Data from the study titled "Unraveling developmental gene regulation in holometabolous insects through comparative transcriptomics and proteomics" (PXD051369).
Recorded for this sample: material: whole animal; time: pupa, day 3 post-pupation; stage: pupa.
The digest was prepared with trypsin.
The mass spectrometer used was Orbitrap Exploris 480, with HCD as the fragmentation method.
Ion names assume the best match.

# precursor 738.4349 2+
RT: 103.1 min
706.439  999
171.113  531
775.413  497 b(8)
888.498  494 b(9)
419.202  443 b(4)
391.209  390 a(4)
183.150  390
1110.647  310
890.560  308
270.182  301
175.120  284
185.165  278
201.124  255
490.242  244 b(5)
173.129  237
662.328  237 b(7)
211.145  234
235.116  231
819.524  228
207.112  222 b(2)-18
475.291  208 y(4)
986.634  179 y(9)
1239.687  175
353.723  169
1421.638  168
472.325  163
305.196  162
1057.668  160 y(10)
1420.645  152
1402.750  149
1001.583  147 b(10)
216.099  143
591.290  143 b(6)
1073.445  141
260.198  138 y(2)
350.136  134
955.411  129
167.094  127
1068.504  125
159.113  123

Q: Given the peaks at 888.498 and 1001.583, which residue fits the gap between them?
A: Gap of 113.085 observed, consistent with residue mass 113.084 for leucine or isoleucine (L/I).

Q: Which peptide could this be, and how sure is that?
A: (-17.03)-QLGHATALLITNIK (prob. 0.99)

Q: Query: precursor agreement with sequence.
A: The mass error is +3.0 ppm, as the calculated m/z is 738.4327.

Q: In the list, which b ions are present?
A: b4, b5, b6, b7, b8, b9 and b10.